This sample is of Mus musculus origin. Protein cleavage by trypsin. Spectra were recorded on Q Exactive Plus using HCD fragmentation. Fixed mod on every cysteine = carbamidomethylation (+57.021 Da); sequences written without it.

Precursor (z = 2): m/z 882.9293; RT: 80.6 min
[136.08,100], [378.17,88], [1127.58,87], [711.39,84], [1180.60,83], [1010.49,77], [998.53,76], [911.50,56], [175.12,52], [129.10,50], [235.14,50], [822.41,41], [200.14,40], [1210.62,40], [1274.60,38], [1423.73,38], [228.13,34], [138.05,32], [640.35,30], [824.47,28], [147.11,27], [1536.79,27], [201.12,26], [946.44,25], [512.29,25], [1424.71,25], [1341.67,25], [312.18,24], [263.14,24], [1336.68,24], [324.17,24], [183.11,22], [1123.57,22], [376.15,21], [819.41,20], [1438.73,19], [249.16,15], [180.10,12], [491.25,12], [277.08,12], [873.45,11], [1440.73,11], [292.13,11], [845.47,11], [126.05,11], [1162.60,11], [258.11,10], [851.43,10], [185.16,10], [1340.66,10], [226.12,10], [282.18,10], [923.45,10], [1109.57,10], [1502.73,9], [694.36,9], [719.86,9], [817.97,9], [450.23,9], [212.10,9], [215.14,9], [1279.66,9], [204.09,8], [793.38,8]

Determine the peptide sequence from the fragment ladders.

The neutral mass of the precursor (m/z 882.9293, 2+) is 1763.844 Da.

Start at 19.018 (water plus a proton) and follow the y series from the C-terminus:
y1 175.12: +156.10 = R
y2 312.18: +137.06 = H
y4 512.29: +200.11 = tentatively L/I + S, or T + V, order unknown
y5 640.35: +128.06 = Q
y6 711.39: +71.04 = A
y7 824.47: +113.08 = L/I
y8 911.50: +87.03 = S
y9 998.53: +87.03 = S
y10 1127.58: +129.05 = E
y11 1274.60: +147.02 = M(+15.99)
y13 1502.73: +228.13 = tentatively D + L/I, or E + V, order unknown
From: last y ion; to: whole peptide (MH+); difference: 262.12 = tentatively V + Y, order unknown

b ladder, starting at 1.007 for a proton, read from the N-terminus:
b2 263.14: +262.13 = tentatively V + Y, order unknown
b3 378.17: +115.03 = D
b4 491.25: +113.08 = L/I

So far the sequence reads (262.13 Da)DLM(+15.99)ESSLAQ(200.11 Da)HR, with masses in place of the unread parts. L = Leu or Ile.

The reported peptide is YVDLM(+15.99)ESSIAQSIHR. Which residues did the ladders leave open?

262.13 = YV (calculated 262.132)
200.11 = SI (calculated 200.116)
Total: 1763.851 Da calculated, 1763.844 Da from the precursor.

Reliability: 0.99
Peak assignments: {"y1": 175.12, "y2": 312.18, "y4": 512.29, "y5": 640.35, "y6": 711.39, "y7": 824.47, "y8": 911.50, "y9": 998.53, "y10": 1127.58, "y11": 1274.60, "y12^2": 694.36, "y13": 1502.73, "b2": 263.14, "b3": 378.17, "b4": 491.25, "y10-H2O": 1109.57, "y11-CH4SO": 1210.62, "y13-CH4SO": 1438.73, "a2": 235.14, "internal SI-H2O": 183.11, "internal SI": 201.12, "internal M(+15.99)E": 277.08, "internal DLM(+15.99)": 376.15, "imm. Y": 136.08}